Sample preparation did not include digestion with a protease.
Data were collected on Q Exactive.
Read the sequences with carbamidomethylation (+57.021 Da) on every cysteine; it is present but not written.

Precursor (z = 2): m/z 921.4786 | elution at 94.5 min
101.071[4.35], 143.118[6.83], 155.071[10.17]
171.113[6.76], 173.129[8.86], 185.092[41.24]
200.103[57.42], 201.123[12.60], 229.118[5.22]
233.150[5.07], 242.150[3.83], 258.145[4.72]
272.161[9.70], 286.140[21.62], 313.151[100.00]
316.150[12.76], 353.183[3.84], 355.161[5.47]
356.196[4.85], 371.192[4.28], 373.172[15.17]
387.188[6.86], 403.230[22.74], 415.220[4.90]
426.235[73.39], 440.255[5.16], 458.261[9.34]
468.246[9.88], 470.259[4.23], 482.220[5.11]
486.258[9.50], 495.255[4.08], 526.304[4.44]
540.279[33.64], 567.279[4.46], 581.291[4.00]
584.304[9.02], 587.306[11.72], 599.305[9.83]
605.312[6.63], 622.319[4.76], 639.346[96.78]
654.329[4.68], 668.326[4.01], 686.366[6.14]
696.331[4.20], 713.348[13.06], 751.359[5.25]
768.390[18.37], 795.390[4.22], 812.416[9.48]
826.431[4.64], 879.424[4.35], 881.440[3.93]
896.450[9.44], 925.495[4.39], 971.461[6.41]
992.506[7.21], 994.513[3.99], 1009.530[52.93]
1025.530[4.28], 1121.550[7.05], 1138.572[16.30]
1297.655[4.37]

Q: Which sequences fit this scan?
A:
1. (ac)-AAQLNVEQLEVSLDGLT, probability 99%

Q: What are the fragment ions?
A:
313.151 b3
639.346 b6
426.235 b4
200.103 AQ internal
1009.530 b9
185.092 b2
540.279 b5
286.140 LDG internal
768.390 b7
1138.572 b10
373.172 SLDG internal
316.150 EVS internal
201.123 SL internal
587.306 y6-H2O
272.161 y3-H2O
896.450 b8
173.129 SL-CO internal
992.506 b9-NH3
1121.550 b10-NH3
387.188 y4-H2O
143.118 GL-CO internal
171.113 GL internal
605.312 y6
686.366 y7-H2O
751.359 b7-NH3
229.118 VE internal
233.150 y2
415.220 VSLD internal
356.196 QLN internal
622.319 b6-NH3
879.424 b8-NH3
101.071 imm. Q
371.192 EQL internal
470.259 VEQL internal
353.183 EQL-H2O internal
242.150 QL internal

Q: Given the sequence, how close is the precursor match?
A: The error is +0.4 ppm relative to the theoretical m/z of 921.4782.